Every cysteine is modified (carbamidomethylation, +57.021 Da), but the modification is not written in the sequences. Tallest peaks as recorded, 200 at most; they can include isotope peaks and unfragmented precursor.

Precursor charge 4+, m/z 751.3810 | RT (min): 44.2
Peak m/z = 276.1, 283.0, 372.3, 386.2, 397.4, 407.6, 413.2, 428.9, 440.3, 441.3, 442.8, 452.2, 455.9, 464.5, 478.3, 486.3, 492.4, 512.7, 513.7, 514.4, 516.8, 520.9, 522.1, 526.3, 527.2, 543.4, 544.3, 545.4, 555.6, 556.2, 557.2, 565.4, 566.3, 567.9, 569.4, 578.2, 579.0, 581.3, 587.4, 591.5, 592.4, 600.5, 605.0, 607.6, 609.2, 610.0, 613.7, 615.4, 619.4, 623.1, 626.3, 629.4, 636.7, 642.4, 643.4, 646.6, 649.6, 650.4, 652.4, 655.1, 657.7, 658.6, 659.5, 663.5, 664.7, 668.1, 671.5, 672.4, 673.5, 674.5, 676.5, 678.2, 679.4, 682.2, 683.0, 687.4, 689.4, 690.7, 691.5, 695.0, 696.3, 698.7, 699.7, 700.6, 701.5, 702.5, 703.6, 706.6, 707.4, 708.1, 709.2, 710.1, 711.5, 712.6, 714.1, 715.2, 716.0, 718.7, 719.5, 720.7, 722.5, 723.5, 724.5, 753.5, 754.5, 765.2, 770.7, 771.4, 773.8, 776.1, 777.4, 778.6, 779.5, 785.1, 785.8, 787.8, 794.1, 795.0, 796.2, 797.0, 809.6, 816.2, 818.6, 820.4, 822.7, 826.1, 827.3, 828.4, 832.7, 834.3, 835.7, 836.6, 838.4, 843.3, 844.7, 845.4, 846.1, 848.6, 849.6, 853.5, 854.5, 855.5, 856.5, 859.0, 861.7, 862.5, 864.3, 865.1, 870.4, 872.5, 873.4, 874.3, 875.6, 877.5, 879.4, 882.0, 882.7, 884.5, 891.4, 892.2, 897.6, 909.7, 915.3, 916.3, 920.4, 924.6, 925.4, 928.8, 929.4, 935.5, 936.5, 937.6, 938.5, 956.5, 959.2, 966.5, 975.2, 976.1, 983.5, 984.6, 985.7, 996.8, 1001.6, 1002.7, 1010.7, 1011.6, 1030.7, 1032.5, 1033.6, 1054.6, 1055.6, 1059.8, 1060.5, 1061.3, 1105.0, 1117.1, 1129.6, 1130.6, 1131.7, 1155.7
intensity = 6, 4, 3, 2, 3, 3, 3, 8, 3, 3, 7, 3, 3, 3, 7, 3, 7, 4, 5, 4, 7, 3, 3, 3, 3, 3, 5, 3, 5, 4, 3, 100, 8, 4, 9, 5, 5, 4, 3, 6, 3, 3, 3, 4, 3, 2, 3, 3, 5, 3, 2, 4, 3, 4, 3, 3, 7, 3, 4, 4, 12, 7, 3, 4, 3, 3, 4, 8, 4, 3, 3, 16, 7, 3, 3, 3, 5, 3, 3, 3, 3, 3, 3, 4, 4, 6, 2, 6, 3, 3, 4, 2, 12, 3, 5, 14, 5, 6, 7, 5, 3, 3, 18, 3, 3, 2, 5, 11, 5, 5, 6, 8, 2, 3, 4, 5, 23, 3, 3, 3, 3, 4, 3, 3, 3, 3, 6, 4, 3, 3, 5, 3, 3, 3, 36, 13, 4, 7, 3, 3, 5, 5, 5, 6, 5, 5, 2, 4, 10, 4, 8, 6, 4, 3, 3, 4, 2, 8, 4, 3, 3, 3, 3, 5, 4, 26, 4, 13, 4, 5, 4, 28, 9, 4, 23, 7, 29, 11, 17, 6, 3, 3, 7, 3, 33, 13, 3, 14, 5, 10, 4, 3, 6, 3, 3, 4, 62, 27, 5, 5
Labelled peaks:
| m/z | ion |
|---|---|
| 678.2 | y5 |
| 777.4 | y6 |
| 1032.5 | y9 |
| 1129.6 | y10 |
| 565.4 | y10^2 |
| 794.1 | y15^2 |
| 844.7 | y16^2 |
| 924.6 | y17^2 |
| 975.2 | y18^2 |
| 1010.7 | y19^2 |
| 771.4 | b7 |
| 884.5 | b8 |
| 983.5 | b9 |
| 1054.6 | b10 |
| 845.4 | b16^2 |
| 873.4 | b17^2 |
| 937.6 | b18^2 |
| 657.7 | b19^3 or y12^2 |
| 679.4 | y5+i |
| 984.6 | b9+i |
| 1033.6 | y9+i |
| 1055.6 | b10+i |
| 1130.6 | y10+i |
Potential peptides:
1. KGQDDKVLVATCTSANGKPPSAVSWETR	99%
PTMs: only the fixed ones | Calculated monoisotopic mass: 3001.4927 Da | Precursor mass error: +0.7 ppm | Backbone bonds with an ion: 13 of 27 | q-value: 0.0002 | Taxon: Mus musculus | Observed mass: 3001.495 Da | Order taken from the database: K1-V7, S14-N16, P20-A22, S24-R28

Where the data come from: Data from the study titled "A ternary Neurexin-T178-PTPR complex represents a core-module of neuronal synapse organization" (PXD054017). Organisms in this study: Mus musculus and Rattus norvegicus. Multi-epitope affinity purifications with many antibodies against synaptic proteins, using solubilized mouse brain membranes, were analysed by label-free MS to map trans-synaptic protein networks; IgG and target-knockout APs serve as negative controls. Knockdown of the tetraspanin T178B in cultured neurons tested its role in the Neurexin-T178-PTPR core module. Conditions of this sample: material: brain membrane fraction; treatment: affinity purification with anti-NRX1-3; method: Orbitrap Elite, CID top10. Protease: trypsin. The fragmentation method was CID. Fragment m/z values are accurate only to about 0.5.